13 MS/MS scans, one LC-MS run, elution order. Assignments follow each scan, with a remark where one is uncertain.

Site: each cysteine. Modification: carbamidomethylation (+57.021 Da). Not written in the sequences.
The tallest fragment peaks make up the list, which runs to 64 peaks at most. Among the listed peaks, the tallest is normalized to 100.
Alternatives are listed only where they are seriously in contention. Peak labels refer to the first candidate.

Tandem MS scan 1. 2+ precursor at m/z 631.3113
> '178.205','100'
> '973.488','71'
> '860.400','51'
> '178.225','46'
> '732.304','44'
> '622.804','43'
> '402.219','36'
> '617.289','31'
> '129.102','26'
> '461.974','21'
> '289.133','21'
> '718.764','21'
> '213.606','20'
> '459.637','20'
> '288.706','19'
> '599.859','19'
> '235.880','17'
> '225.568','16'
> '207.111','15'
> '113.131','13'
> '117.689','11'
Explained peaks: y5 (617.289) | y6 (732.304) | y7 (860.400) | y8 (973.488) | b2 (289.133) | b3 (402.219) | p-NH3(2+) (622.804)
Proposed peptide: CKIKDCGQPR - 0.90

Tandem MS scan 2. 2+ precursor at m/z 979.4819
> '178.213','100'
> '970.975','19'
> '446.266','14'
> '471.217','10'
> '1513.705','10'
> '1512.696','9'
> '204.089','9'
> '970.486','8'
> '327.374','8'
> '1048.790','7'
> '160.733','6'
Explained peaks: y4 (446.266) | b4 (471.217) | b13 (1512.696) | p-H2O(2+) (970.486) | p-NH3(2+) (970.975) | b13 M+1 (1513.705)
Proposed peptide: CPGRPWKSVSENNPTTK - 0.60; else none of these - 0.40

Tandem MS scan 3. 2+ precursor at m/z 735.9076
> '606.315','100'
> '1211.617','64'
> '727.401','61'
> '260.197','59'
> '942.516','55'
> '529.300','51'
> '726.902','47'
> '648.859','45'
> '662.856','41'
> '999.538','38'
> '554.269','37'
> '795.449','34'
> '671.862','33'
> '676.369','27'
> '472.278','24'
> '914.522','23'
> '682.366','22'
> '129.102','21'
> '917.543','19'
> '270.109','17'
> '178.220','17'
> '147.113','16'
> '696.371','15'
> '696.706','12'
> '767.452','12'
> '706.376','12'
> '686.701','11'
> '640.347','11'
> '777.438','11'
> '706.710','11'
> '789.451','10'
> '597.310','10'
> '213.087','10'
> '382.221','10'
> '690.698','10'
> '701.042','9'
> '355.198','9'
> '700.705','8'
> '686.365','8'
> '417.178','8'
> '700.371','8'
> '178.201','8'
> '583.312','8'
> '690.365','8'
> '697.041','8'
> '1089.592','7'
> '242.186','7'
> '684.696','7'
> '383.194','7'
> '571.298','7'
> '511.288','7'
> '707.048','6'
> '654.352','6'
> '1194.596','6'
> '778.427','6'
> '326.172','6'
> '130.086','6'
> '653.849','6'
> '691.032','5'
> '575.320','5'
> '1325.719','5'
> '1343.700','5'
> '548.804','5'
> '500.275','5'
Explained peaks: y1 (147.113) | y2 (260.197) | y4 (472.278) | y5 (529.300) | y6 (676.369) | y7 (789.451) | y8 (917.543) | y10 (1089.592) | b4 (382.221) | b6 (554.269) | b7 (682.366) | b8 (795.449) | b9 (942.516) | b10 (999.538) | b10(2+) (500.275) | b11(2+) (548.804) | b12 (1211.617) | b12(2+) (606.315) | b13(2+) (662.856) | y1-H2O (129.102) | y1-NH3 (130.086) | y2-H2O (242.186) | y5-H2O (511.288) | y12-NH3 (1325.719) | b8-H2O (777.438) | b8-NH3 (778.427) | b12-NH3 (1194.596) | b12-H2O(2+) (597.310) | b13-H2O(2+) (653.849) | a8 (767.452) | a9 (914.522) | p-H2O(2+) (726.902) | p-NH3(2+) (727.401) | PD internal (213.087) | GPD internal (270.109) | PDL internal (326.172) | GPDL internal (383.194) | FGPD internal (417.178) | b13-H2O(2+) M+1 (654.352)
Proposed peptide: AGPRGDKLFGPDLK - 0.99

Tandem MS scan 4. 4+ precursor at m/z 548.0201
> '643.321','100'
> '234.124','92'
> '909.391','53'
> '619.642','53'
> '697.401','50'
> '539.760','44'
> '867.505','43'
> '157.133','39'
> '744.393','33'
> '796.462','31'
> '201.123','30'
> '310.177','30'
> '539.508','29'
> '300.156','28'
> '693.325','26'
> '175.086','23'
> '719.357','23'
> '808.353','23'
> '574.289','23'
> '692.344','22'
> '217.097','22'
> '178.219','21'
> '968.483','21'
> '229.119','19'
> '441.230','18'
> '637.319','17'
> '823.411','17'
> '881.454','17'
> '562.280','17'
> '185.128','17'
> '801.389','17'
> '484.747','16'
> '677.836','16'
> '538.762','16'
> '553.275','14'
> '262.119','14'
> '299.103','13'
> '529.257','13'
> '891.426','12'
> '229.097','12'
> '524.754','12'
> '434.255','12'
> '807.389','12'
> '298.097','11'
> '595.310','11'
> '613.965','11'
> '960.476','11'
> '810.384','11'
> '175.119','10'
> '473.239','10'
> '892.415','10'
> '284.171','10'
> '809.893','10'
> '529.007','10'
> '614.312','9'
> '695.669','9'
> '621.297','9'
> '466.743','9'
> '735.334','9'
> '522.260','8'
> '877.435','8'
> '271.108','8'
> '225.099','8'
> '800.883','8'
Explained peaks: y2 (310.177) | y3 (473.239) | y4 (574.289) | y6 (744.393) | y7 (881.454) | y7(2+) (441.230) | y8 (968.483) | y8(2+) (484.747) | y9(2+) (553.275) | y13(2+) (807.389) | y15(3+) (619.642) | y16(3+) (643.321) | y17(3+) (692.344) | b2 (262.119) | a2 (234.124)
Proposed peptide: NFASRPYTFHSHGITYYK - 0.99

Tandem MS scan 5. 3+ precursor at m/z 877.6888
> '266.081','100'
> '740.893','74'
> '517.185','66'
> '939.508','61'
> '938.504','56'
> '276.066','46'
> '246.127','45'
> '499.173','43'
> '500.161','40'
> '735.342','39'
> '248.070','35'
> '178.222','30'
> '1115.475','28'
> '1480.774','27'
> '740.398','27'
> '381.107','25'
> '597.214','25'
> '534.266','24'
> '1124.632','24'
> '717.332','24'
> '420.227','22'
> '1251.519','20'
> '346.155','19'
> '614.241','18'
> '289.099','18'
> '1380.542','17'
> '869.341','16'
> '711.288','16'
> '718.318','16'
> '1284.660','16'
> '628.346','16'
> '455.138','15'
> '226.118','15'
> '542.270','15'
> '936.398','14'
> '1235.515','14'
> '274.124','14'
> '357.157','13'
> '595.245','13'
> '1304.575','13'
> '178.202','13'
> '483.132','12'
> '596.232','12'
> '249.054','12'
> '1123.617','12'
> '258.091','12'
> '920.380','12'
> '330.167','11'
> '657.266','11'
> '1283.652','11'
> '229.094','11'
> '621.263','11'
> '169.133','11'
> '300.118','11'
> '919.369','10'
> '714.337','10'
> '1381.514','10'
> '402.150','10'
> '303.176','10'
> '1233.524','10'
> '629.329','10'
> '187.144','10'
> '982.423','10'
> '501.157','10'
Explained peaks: y2 (266.081) | y3 (381.107) | y5 (595.245) | y13 (1380.542) | b2 (289.099) | b4 (517.185) | b5 (614.241) | b6 (711.288) | b8 (936.398) | b12 (1251.519) | y2-H2O (248.070) | b4-H2O (499.173) | b4-NH3 (500.161) | b5-H2O (596.232) | b5-NH3 (597.214) | b8-NH3 (919.369) | b12-H2O (1233.524) | GPA internal (226.118) | NGG internal (229.094) | TLD internal (330.167) | PPPQ internal (420.227) | PPPQN internal (534.266) | b8-NH3 M+1 (920.380)
Proposed peptide: QCNNPPPQNGGSPCSGPASETLDCS - 0.90
Probably mixed in: CLPVCGKPVNPVEQR, 2+, precursor 876.95. Ions: b2 (274.124) | y2 (303.176) | y5 (628.346) | y8 (938.504) | y10 (1123.617) | y11 (1283.652)

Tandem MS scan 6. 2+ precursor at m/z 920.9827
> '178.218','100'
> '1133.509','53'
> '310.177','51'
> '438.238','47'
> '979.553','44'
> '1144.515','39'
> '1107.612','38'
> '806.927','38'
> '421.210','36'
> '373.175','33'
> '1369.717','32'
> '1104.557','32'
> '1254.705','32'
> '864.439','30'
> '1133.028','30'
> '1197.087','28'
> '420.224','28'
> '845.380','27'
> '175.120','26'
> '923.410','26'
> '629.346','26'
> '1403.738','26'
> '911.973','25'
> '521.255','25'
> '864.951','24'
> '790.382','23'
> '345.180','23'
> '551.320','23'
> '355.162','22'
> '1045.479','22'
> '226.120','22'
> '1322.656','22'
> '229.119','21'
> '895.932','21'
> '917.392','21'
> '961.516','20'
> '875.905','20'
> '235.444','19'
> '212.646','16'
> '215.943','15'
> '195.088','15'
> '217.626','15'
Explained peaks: y2 (310.177) | y3 (438.238) | y4 (551.320) | y7 (979.553) | y8 (1107.612) | y9 (1254.705) | y10 (1369.717) | y13(2+) (806.927) | y14(2+) (864.439) | b2 (229.119) | b4 (373.175) | b10 (1104.557) | b12 (1403.738) | y3-H2O (420.224) | y3-NH3 (421.210) | b4-H2O (355.162) | a4 (345.180) | p-H2O(2+) (911.973)
Proposed peptide: LDGSVDFKKNWIQYK - 0.99

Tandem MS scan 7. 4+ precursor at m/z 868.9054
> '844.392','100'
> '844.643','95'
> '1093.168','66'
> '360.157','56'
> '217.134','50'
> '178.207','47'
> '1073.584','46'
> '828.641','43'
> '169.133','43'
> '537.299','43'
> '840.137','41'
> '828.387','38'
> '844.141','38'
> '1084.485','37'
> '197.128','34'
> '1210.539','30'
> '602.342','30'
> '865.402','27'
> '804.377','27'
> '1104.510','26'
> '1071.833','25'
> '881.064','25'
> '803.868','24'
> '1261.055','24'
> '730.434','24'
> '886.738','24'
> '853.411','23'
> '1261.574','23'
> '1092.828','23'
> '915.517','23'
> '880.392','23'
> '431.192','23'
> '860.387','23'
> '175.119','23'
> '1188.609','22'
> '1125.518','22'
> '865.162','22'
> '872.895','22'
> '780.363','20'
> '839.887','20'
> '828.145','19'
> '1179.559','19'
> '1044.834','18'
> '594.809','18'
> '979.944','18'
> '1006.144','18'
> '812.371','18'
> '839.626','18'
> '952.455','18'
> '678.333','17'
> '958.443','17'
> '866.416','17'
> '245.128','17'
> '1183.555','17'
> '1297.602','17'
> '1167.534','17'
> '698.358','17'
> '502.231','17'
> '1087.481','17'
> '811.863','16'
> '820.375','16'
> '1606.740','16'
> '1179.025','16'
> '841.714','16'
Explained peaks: y1 (175.119) | y4 (602.342) | y5 (730.434) | y7 (915.517) | y9 (1073.584) | y9(2+) (537.299) | y10 (1188.609) | y10(2+) (594.809) | y14(2+) (811.863) | y15(2+) (880.392) | y17(2+) (979.944) | y22(2+) (1210.539) | y23(2+) (1261.055) | y24(3+) (886.738) | y30(3+) (1092.828) | y31(4+) (844.141) | b2 (197.128) | a2 (169.133) | PFD internal (360.157) | PFDA internal (431.192) | PFDAA internal (502.231) | y14(2+) M+1 (812.371) | y31(4+) M+1 (844.392) | y31(4+) M+2 (844.643) | y30(3+) M+1 (1093.168)
Proposed peptide: VPFDAATLHTSTAMAAQHGM[Oxidation]DDDGTGQKQIWR - 0.85; else none of these - 0.15

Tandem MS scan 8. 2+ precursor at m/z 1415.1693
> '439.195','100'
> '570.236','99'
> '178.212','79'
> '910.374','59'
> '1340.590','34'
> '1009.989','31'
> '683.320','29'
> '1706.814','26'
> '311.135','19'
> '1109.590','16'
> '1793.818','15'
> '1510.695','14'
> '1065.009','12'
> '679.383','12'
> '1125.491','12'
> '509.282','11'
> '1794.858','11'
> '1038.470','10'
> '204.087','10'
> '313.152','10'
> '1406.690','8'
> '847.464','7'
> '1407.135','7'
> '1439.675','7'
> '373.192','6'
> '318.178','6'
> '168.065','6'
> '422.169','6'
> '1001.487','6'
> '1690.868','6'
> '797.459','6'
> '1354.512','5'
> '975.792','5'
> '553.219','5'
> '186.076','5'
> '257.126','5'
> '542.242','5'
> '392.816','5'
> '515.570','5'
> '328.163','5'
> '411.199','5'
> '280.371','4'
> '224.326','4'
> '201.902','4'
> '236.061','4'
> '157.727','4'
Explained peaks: y3 (318.178) | y8 (910.374) | y9 (1038.470) | y10 (1125.491) | y12 (1340.590) | y13 (1439.675) | y14 (1510.695) | y16 (1706.814) | y19(2+) (1009.989) | b3 (311.135) | b4 (439.195) | b5 (570.236) | b6 (683.320) | y20-H2O(2+) (1065.009) | b4-NH3 (422.169) | a4 (411.199) | a5 (542.242) | QQ internal (257.126) | PQS internal (313.152) | AQQ internal (328.163) | QMI internal (373.192)
Proposed peptide: [Gln->pyro-Glu]-QAQQMIQPQSPVAVSQSKPGCYDNGK - 0.99

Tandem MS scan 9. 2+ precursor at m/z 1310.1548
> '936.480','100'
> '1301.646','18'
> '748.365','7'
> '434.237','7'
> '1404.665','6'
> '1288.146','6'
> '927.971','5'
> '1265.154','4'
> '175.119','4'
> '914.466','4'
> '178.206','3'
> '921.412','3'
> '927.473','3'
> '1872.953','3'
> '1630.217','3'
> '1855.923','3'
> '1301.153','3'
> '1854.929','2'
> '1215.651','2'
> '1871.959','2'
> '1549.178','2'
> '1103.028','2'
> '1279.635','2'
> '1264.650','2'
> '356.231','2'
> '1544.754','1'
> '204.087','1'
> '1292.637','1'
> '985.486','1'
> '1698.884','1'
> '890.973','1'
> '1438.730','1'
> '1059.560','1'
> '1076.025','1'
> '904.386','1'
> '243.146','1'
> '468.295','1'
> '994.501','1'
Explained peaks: y1 (175.119) | y4 (434.237) | y8 (921.412) | y12 (1404.665) | y16 (1871.959) | y16(2+) (936.480) | b2 (243.146) | b3 (356.231) | b6 (748.365) | b9 (1059.560) | b10 (1215.651) | y8-NH3 (904.386) | y16-NH3 (1854.929) | y16-H2O(2+) (927.473) | y16-NH3(2+) (927.971) | y17-NH3(2+) (985.486) | p-H2O(2+) (1301.153) | p-NH3(2+) (1301.646) | PTIR internal (468.295) | y16-NH3 M+1 (1855.923) | y16 M+1 (1872.953)
Proposed peptide: NKLNYDPTIRPICLPCTEGTTR - 0.90

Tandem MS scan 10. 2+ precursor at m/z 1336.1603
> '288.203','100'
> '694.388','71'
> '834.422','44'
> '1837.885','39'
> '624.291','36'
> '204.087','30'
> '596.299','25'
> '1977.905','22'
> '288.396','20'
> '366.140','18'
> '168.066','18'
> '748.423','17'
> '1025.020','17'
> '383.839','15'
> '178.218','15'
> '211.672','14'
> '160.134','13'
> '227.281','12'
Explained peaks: y2 (288.203) | y6 (694.388) | y15 (1837.885) | b6 (624.291) | b8 (834.422) | b17 (1977.905)
Proposed peptide: GVGWSHPLPQCEIVKCEPPPDIR - 0.60; else none of these - 0.40

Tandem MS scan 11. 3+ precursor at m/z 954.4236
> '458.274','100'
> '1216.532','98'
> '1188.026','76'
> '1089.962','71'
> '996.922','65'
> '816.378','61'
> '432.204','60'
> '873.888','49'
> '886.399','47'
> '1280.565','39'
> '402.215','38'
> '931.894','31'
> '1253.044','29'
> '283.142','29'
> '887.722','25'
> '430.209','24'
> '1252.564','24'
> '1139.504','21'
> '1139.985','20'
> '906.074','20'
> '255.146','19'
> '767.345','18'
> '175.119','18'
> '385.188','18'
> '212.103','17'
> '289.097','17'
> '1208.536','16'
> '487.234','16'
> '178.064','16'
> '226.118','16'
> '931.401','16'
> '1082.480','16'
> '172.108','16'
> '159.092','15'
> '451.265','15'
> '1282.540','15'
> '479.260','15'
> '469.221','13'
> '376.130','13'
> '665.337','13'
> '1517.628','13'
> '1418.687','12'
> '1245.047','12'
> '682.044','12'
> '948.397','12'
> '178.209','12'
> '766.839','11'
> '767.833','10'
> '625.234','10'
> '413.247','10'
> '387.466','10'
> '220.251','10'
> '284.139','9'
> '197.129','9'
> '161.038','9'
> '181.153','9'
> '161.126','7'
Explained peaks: y1 (175.119) | y3 (432.204) | y14(2+) (766.839) | y15(2+) (816.378) | y16(2+) (873.888) | y17(2+) (931.401) | y18(2+) (996.922) | y19(2+) (1089.962) | y20(2+) (1139.504) | y21(2+) (1188.026) | y22(2+) (1216.532) | y24(2+) (1280.565) | y25(3+) (886.399) | b5 (430.209) | b6 (487.234) | y2-NH3 (255.146) | b3-H2O (284.139) | b6-H2O (469.221) | b8-H2O (665.337) | a5 (402.215) | PV internal (197.129) | GPG internal (212.103) | PGA internal (226.118) | GPGA internal (283.142) | PGAGPV internal (479.260) | immonium W (159.092) | y14(2+) M+1 (767.345)
Proposed peptide: FGPGAGPVWMDDVGCGGGEQALRDCPR - 0.90

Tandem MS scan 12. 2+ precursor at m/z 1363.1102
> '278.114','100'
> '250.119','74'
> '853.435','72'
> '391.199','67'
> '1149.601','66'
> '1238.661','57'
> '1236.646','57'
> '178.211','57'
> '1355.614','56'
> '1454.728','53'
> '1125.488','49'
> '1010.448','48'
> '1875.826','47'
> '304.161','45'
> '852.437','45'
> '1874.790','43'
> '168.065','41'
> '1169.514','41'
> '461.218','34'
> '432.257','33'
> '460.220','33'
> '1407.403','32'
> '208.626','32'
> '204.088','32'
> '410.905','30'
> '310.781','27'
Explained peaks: y2 (304.161) | y3 (432.257) | y6 (852.437) | y9 (1149.601) | y10 (1236.646) | b2 (278.114) | b3 (391.199) | b4-H2O (460.220) | a2 (250.119)
Proposed peptide: NYLSMVGSCCTSESPTVCFLKER - 0.90

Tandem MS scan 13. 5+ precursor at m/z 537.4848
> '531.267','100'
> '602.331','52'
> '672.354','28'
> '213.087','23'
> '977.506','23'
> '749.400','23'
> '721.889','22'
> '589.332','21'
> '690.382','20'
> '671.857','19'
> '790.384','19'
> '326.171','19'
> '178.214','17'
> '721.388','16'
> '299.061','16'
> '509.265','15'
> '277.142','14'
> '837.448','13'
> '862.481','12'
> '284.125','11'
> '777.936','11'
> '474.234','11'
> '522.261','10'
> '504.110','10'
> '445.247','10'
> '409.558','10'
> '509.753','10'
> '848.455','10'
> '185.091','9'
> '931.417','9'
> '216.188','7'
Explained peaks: y5 (589.332) | y6 (690.382) | y7 (837.448) | b4 (509.265) | b9(2+) (531.267) | b12(2+) (671.857) | b13(2+) (721.388) | b14(2+) (777.936) | b9-H2O(2+) (522.261) | b12(2+) M+1 (672.354) | b13(2+) M+1 (721.889)
Proposed peptide: NTHRHSITNPLAVLYEFTSQNIK - 0.90

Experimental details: The origin of the sample is Macaca mulatta. Conditions of this sample: material: depleted plasma; health: cortical injury of primary motor cortex; time: 14 days after injury (before second infusion). Digestion of the proteins employed trypsin. Instrument and fragmentation method: Orbitrap Fusion Lumos, HCD.